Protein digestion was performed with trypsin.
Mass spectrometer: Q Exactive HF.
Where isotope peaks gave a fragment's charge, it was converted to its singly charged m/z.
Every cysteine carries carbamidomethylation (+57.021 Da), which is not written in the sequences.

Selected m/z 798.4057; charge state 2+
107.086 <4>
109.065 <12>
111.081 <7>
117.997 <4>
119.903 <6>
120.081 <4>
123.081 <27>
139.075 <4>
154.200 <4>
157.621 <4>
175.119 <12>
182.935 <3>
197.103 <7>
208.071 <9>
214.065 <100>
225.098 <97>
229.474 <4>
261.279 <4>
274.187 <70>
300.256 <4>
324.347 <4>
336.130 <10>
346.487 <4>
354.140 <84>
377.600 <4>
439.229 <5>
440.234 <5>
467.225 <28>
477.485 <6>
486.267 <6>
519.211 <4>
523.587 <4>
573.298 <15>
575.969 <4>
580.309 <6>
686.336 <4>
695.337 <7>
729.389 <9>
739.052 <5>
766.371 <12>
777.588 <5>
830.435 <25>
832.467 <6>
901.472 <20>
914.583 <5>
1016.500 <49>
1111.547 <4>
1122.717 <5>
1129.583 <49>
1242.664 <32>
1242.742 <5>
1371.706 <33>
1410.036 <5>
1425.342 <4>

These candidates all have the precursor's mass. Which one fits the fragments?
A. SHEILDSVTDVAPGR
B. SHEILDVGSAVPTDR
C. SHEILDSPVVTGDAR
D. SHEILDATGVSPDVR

Pick D, SHEILDATGVSPDVR.

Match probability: 99%
Ion assignments: 175.119 is y1+ | 274.187 is y2+ | 486.267 is y4+ | 573.298 is y5+ | 729.389 is y7+ | 830.435 is y8+ | 901.472 is y9+ | 1016.500 is y10+ | 1129.583 is y11+ | 1242.664 is y12+ | 1371.706 is y13+ | 225.098 is b2+ | 354.140 is b3+ | 467.225 is b4+ | 580.309 is b5+ | 695.337 is b6+ | 766.371 is b7+ | 336.130 is b3-H2O+ | 197.103 is a2+ | 439.229 is a4+